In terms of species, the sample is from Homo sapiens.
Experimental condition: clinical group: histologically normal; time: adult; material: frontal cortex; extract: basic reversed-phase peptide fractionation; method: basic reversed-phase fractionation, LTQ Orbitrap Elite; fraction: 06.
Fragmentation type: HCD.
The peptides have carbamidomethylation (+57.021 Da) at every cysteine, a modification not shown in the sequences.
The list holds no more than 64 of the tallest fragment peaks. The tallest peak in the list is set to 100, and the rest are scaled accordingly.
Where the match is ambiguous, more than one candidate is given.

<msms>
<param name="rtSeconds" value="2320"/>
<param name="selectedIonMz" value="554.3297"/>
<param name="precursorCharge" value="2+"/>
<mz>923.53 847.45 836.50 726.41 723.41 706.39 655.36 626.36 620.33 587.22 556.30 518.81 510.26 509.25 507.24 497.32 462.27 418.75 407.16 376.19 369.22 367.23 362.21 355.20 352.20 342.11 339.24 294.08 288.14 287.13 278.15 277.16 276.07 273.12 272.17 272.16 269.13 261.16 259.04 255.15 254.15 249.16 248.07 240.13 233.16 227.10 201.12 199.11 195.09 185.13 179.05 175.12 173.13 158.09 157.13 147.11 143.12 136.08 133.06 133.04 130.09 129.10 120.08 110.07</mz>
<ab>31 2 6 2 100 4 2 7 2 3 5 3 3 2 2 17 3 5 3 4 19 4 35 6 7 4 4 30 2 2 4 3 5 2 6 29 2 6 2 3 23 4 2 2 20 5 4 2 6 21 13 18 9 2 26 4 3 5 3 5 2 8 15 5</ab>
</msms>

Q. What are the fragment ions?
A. 175.12 (y1); 272.17 (y2); 369.22 (y3); 497.32 (y4); 626.36 (y5); 723.41 (y6); 362.21 (y6(2+)); 923.53 (y8); 462.27 (y8(2+)); 518.81 (y9(2+)); 185.13 (b2); 272.16 (b3); 158.09 (y1-NH3); 255.15 (y2-NH3); 352.20 (y3-NH3); 706.39 (y6-NH3); 254.15 (b3-H2O); 367.23 (b4-H2O); 157.13 (a2); 173.13 (internal LS-CO); 199.11 (internal PE-CO); 201.12 (internal LS); 227.10 (internal PE); 355.20 (internal PEK)

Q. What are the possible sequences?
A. ALSLPEKPPR
Conf.: 99%
Not ruled out: none found

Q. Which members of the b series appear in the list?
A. b2 and b3.

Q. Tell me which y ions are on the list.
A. y1, y2, y3, y4, y5, y6, y8 and y9.